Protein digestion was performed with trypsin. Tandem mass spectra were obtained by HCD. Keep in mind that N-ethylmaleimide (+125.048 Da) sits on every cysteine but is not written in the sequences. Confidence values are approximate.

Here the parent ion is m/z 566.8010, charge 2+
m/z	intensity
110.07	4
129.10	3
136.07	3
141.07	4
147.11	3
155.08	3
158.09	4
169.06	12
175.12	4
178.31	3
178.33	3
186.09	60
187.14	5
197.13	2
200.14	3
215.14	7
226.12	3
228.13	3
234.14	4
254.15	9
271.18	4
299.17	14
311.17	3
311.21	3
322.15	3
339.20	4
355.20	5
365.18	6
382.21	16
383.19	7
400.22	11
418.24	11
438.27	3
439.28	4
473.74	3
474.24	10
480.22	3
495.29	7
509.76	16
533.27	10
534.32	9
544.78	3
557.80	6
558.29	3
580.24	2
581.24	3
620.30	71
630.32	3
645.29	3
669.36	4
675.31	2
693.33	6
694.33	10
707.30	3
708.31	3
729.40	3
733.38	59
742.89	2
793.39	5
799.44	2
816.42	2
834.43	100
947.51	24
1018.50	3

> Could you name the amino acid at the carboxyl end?
Arginine, written R.

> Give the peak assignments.
y1+ (175.12); y4+ (418.24); y5+ (533.27); y6+ (620.30); y7+ (733.38); y8+ (834.43); y9+ (947.51); b2+ (186.09); b3+ (299.17); b4+ (400.22); y8-H2O+ (816.42); b2-NH3+ (169.06); b4-H2O+ (382.21); b4-NH3+ (383.19); b5-H2O+ (495.29); a2+ (158.09); a3+ (271.18); prec-H2O++ (557.80); prec-NH3++ (558.29); internal IT-CO (187.14); internal IT-H2O (197.13); internal NI-CO (200.14); internal IT (215.14); internal NI (228.13)

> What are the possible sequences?
1) ANITISN[+0.9840]SVGR (prob. 99%)

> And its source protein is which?
non-chaperonin molecular chaperone ATPase (Rt10032_c01g0374, A0A511K7S9, Rhodotorula toruloides), residues 562 to 572 (shared; other genes: 2).

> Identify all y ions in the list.
y1, y4, y5, y6, y7, y8 and y9.

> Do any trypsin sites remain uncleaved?
None present.

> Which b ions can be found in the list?
b2, b3 and b4.